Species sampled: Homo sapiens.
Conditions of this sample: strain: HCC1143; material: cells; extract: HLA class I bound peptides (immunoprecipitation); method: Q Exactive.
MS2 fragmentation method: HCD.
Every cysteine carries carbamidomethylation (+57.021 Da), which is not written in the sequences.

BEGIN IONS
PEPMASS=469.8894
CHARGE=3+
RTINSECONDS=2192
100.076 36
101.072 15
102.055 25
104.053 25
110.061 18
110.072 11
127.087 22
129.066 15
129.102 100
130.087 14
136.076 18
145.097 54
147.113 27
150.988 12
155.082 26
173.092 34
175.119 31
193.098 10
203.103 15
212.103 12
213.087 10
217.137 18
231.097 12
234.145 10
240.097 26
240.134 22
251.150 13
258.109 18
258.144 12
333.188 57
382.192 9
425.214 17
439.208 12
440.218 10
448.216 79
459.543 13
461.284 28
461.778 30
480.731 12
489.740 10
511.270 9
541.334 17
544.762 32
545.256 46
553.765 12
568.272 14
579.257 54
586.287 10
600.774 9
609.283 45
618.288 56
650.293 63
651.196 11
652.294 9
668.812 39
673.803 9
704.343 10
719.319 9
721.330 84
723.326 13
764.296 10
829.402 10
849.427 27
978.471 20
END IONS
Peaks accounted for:
* 101.07 = immonium Q
* 102.06 = immonium E
* 104.05 = immonium M
* 145.10 = a2
* 155.08 = b2-H2O
* 173.09 = b2
* 175.12 = y1
* 203.10 = int TE-CO
* 213.09 = int TE-H2O
* 231.10 = int TE
* 240.10 = int EQ-H2O
* 240.13 = int EK-H2O
* 258.11 = int EQ
* 258.14 = int EK
* 333.19 = y3
* 425.21 = y8 2+
* 448.22 = y4
* 480.73 = b9 2+
* 489.74 = y9 2+
* 544.76 = y10-H2O 2+
* 545.26 = y10-NH3 2+
* 553.77 = y10 2+
* 579.26 = y5
* 609.28 = y11-H2O 2+
* 618.29 = y11 2+
* 650.29 = y6
* 668.81 = y12 2+
* 721.33 = y7
* 829.40 = b8
* 849.43 = y8
* 978.47 = y9
Match: ATEQEKAAMDSAR (firm)
Calculated monoisotopic mass: 1406.6460 Da | Mass error: +0.3 ppm | Explained intensity: 64% | Species: Homo sapiens | Neutral mass: 1406.646 Da | Stretches of unproven order: S11-A12